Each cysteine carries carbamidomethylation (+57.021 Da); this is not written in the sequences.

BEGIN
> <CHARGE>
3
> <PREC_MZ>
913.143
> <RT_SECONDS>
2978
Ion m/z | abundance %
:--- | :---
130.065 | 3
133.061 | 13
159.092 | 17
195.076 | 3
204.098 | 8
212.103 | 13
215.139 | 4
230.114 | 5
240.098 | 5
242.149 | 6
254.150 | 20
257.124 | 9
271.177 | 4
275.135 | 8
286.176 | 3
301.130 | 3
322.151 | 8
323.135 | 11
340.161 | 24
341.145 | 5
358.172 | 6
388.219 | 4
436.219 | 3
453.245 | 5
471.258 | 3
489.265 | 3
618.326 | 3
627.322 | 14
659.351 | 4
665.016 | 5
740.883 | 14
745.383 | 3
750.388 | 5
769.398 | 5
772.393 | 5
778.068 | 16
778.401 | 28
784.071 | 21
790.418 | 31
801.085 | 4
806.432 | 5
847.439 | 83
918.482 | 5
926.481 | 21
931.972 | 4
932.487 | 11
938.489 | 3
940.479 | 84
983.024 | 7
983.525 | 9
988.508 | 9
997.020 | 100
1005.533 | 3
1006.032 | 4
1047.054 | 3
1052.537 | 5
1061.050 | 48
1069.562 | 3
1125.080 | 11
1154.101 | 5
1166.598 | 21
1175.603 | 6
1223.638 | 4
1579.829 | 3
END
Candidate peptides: {"NK(me2)PGVYTK(me2)VCNYVNWIQQTIAAN": "85%"}
Formula: C124H193N33O35S | Theoretical neutral mass: 2736.4058 Da | Bond coverage: 13 of 22 | Neutral mass: 2736.407 Da | Residues whose order the peaks leave open: N1-K2, P3-N11
Ion assignments: [(133.06, "y1+"), (159.09, "W immonium"), (204.10, "y2+"), (212.10, "int. QT-H2O"), (215.14, "int. TI"), (230.11, "int. QT"), (242.15, "int. IQ"), (254.15, "b2-NH3+"), (257.12, "y3-H2O+"), (271.18, "b2+"), (275.14, "y3+"), (286.18, "int. TIA"), (301.13, "int. NW"), (340.16, "int. QQT-H2O"), (358.17, "int. QQT"), (388.22, "y4+"), (471.26, "y5-H2O+"), (489.27, "y5+"), (659.35, "b11++"), (740.88, "b12++"), (745.38, "y7+"), (790.42, "b13++"), (847.44, "b14++"), (931.97, "b15-NH3++"), (940.48, "b15++"), (988.51, "b16-NH3++"), (997.02, "b16++"), (1052.54, "b17-NH3++"), (1061.05, "b17++"), (1125.08, "b18++"), (1166.60, "b19-H2O++"), (1175.60, "b19++"), (1223.64, "b20-NH3++"), (1579.83, "b13+")]

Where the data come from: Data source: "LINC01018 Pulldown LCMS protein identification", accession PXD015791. Sampled organism(s): Homo sapiens. Recorded for this sample: strain: humanized TK-NOG mouse; material: liver tissue lysate; treatment: LINC01018 RNA pull-down; extract: biotin-RNA pull-down eluate. Protease used: trypsin. Spectra were acquired by HCD fragmentation; the instrument was Orbitrap Fusion Lumos.